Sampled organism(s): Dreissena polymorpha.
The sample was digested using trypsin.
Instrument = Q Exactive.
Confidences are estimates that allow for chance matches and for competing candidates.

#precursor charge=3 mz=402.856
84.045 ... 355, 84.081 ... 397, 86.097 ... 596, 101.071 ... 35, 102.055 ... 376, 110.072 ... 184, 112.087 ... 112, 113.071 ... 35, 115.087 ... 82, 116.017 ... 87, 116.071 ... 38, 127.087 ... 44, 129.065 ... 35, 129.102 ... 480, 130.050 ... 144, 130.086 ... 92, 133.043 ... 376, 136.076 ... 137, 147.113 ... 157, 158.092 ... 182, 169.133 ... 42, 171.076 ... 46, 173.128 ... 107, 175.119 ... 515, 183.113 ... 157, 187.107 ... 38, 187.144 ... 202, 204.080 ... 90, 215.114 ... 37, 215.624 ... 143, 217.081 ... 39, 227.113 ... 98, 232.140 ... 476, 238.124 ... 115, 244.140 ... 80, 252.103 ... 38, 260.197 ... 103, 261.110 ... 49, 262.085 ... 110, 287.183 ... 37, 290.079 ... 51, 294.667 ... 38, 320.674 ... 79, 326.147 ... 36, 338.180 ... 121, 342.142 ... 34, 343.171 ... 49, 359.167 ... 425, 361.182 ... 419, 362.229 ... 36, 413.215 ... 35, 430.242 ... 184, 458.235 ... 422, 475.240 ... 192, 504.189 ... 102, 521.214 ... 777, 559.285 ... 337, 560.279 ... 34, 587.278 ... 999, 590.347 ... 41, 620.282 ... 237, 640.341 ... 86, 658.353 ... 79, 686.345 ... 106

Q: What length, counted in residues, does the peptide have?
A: The peptide has 10 residues.

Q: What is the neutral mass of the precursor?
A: 1205.546 Da, calculated as (m/z − 1.00728) × 3.

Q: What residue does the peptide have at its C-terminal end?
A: It is arginine (R).

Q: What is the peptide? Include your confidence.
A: SRDVEVC[Carbamidomethyl]EGR
Est. probability: 99%
Alternatives: none

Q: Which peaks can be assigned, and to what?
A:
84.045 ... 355 immonium E-18, 84.081 ... 397 unknown, 86.097 ... 596 unknown, 101.071 ... 35 unknown, 102.055 ... 376 immonium E, 110.072 ... 184 unknown, 112.087 ... 112 immonium R-17, 113.071 ... 35 unknown, 115.087 ... 82 unknown, 116.017 ... 87 unknown, 116.071 ... 38 unknown, 127.087 ... 44 unknown, 129.065 ... 35 unknown, 129.102 ... 480 unknown, 130.050 ... 144 unknown, 130.086 ... 92 unknown, 133.043 ... 376 immonium C(cam), 136.076 ... 137 unknown, 147.113 ... 157 unknown, 158.092 ... 182 y1-17, 169.133 ... 42 unknown, 171.076 ... 46 unknown, 173.128 ... 107 unknown, 175.119 ... 515 y1, 183.113 ... 157 unknown, 187.107 ... 38 unknown, 187.144 ... 202 unknown, 204.080 ... 90 unknown, 215.114 ... 37 y2-17, 215.624 ... 143 unknown, 217.081 ... 39 unknown, 227.113 ... 98 b2-17, 232.140 ... 476 y2, 238.124 ... 115 unknown, 244.140 ... 80 b2, 252.103 ... 38 y4-18^2, 260.197 ... 103 unknown, 261.110 ... 49 y4^2, 262.085 ... 110 internal C[Carbamidomethyl]E-28, 287.183 ... 37 unknown, 290.079 ... 51 internal C[Carbamidomethyl]E, 294.667 ... 38 unknown, 320.674 ... 79 unknown, 326.147 ... 36 unknown, 338.180 ... 121 unknown, 342.142 ... 34 b3-17, 343.171 ... 49 y3-18, 359.167 ... 425 b3, 361.182 ... 419 y3, 362.229 ... 36 unknown, 413.215 ... 35 unknown, 430.242 ... 184 a4, 458.235 ... 422 b4, 475.240 ... 192 unknown, 504.189 ... 102 y4-17, 521.214 ... 777 y4, 559.285 ... 337 a5, 560.279 ... 34 unknown, 587.278 ... 999 b5, 590.347 ... 41 unknown, 620.282 ... 237 y5, 640.341 ... 86 unknown, 658.353 ... 79 a6, 686.345 ... 106 b6